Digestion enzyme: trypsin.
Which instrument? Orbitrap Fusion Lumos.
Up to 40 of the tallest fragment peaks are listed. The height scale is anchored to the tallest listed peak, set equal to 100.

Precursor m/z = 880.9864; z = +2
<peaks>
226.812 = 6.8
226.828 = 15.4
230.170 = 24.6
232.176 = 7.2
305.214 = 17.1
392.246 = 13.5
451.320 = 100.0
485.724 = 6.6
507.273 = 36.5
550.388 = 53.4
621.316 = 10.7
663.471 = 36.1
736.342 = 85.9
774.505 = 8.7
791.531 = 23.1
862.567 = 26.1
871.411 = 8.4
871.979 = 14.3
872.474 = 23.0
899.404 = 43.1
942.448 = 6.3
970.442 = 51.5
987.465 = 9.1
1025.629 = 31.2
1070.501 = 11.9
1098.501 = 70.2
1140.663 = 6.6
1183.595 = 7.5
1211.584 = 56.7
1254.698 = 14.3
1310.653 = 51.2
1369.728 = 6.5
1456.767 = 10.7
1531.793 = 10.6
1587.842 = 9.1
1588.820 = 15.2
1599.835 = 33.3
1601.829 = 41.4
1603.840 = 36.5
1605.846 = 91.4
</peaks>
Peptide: [+304.2071]-SDNDYAQLVK[+304.2071] [0.99]
Modified residues: a TMTpro tag on the N-terminus and a TMTpro tag on K10
Monoisotopic mass: 1759.9602 Da
Precursor mass error: -1.1 ppm
Backbone bonds with an ion: 9 of 9
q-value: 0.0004
Residues whose order the peaks leave open: none
Fragment matches: 451.320 [y1+], 550.388 [y2+], 663.471 [y3+], 791.531 [y4+], 862.567 [y5+], 1025.629 [y6+], 1140.663 [y7+], 1254.698 [y8+], 1369.728 [y9+], 392.246 [b1+], 507.273 [b2+], 621.316 [b3+], 736.342 [b4+], 899.404 [b5+], 970.442 [b6+], 1098.501 [b7+], 1211.584 [b8+], 1310.653 [b9+], 774.505 [y4-NH3+], 871.411 [a5+], 942.448 [a6+], 1070.501 [a7+], 1183.595 [a8+], 871.979 [parent-H2O++], 872.474 [parent-NH3++], 305.214 [intact tag]